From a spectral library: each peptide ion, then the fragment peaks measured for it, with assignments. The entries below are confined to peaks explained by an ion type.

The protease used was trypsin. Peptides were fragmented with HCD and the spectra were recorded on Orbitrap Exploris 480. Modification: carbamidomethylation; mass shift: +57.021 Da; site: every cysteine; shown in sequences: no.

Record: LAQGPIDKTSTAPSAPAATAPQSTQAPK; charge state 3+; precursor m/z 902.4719
101.071	12	Q immonium
129.102	12	y1-H2O
141.102	7	int. AP-CO
167.081	9	int. PS-H2O
169.097	16	int. AP
185.092	5	int. PS
185.128	4	b2
226.118	5	int. PQ
238.118	17	int. APS-H2O
240.134	17	int. APA
244.165	15	y2
256.128	10	int. APS
313.187	9	b3
315.202	5	y3
341.181	8	int. PAAT
370.208	7	b4
412.218	9	int. PAATA
428.729	12	y8++
495.256	5	int. PSAPAA
583.308	6	b12-H2O++
592.315	5	b12++
613.294	8	int. PQSTQA
625.330	6	y13-H2O++
625.830	7	y13-H2O++ isotope
631.340	5	y6
634.334	39	y13++
675.355	8	b14-H2O++
684.354	5	b14++
710.875	9	b15-H2O++
719.879	5	b15++
761.896	13	y16++
762.397	14	y16++ isotope
856.450	100	y8
927.487	25	y9
1028.534	32	y10
1099.575	20	y11
1112.588	6	b11
1165.619	7	b12-H2O
1170.611	9	y12
1183.631	37	b12
1267.662	65	y13
1420.744	7	b15-H2O
1421.745	7	b15-H2O isotope
1438.755	26	b15
1522.789	5	y16
1523.792	6	y16 isotope
Conf.: confident, 99%

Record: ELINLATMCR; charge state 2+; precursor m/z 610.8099
215.138	63	a2
228.135	43	int. IN
243.134	66	b2
567.238	62	y4
638.275	97	y5
751.356	56	y6
865.402	100	y7
978.490	40	y8
Conf.: confident, 99%